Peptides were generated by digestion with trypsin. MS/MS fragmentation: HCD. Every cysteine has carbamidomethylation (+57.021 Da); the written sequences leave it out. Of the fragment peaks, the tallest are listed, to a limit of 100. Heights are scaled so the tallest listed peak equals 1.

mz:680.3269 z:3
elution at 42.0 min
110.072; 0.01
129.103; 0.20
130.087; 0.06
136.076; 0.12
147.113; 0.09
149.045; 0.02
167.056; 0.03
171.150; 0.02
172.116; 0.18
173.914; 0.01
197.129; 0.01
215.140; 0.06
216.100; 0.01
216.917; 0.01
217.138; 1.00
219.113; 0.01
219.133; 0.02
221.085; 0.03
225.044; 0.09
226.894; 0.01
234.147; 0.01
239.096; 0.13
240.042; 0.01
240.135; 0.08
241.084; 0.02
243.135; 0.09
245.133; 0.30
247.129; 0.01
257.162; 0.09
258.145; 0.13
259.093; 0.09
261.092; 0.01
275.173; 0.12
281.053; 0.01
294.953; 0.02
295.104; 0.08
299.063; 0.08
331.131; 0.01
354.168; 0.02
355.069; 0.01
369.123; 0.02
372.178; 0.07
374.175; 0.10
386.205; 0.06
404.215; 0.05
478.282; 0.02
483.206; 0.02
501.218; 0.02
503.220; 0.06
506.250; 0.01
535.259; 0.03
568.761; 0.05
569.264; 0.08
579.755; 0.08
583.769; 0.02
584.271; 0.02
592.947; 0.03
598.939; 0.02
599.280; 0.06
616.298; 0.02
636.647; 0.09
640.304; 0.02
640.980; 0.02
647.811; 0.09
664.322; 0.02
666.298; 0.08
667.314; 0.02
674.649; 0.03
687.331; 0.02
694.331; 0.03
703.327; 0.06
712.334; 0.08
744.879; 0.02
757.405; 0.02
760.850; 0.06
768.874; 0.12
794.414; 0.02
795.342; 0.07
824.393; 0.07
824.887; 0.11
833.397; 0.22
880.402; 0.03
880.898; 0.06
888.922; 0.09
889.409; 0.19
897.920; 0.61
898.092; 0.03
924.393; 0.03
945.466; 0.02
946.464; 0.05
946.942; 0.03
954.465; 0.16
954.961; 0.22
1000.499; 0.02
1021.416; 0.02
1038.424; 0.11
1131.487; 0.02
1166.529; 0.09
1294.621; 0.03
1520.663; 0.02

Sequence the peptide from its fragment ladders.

A precursor at m/z 680.3269 with charge 3+ means a neutral mass of 2037.959 Da.

The y series is read from the C-terminus and starts from water plus a proton (19.018):
y1 147.113: +128.095 = K
y2 275.173: +128.060 = Q
y3 404.215: +129.042 = E
y4 535.259: +131.044 = M
y5 666.298: +131.039 = M
y6 795.342: +129.044 = E
y7 924.393: +129.051 = E
y8 1038.424: +114.031 = N
y9 1166.529: +128.105 = K
y10 1294.621: +128.092 = K
Taking the last y ion from MH+ leaves 744.35 = an unread stretch

b series, read from the N-terminus, beginning at a proton (1.007):
b2 245.133: +244.126 = maybe F + P, or L/I + M; order not shown
b3 374.175: +129.042 = E
b4 503.220: +129.045 = E
b5 616.298: +113.078 = L/I

b 616.298 plus y 1294.621 differs from the neutral mass plus two protons by 129.05 = perhaps E

These singly charged ions give only part of the sequence: (244.126 Da)EEL(129.05 Da)KKNEEMMEQK. Mass does not tell L from I, so L stands for either.

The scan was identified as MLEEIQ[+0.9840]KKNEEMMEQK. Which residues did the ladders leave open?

244.126 Da is ML, whose residues add up to 244.125.
129.05 Da is Q[+0.9840], whose residues add up to 129.043.
Whole peptide: calculated 2037.942 Da, measured 2037.959.

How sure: very high
Assignments:
y1 +K: 147.113
y2 +Q: 275.173
y3 +E: 404.215
y4 +M: 535.259
y5 +M: 666.298
y6 +E: 795.342
y7 +E: 924.393
y8 +N: 1038.424
y9 +K: 1166.529
y9++: 583.769
y10 +K: 1294.621
y10++: 647.811
y11++ +Q[+0.9840]: 712.334
y12++ +I: 768.874
y13++ +E: 833.397
y14++ +E: 897.920
y15++ +L: 954.465
y15+++: 636.647
b2 +ML: 245.133
b3 +E: 374.175
b4 +E: 503.220
b5 +I: 616.298
b11++: 687.331
b15++: 946.942
y1-H2O: 129.103
y1-NH3: 130.087
y2-H2O: 257.162
y2-NH3: 258.145
y3-H2O: 386.205
y8-NH3: 1021.416
y11-H2O++: 703.327
y13-H2O++: 824.393
y13-NH3++: 824.887
y14-H2O++: 888.922
y14-NH3++: 889.409
y15-H2O++: 945.466
a2: 217.138
p-NH3+++: 674.649
internal LE-CO: 215.140
internal EE-H2O: 241.084
internal LE: 243.135
internal EE: 259.093
internal EM: 261.092
internal LEE-H2O: 354.168
internal LEE: 372.178
internal EEIQ[+0.9840]: 501.218
y9++ 13C: 584.271
y15++ 13C: 954.961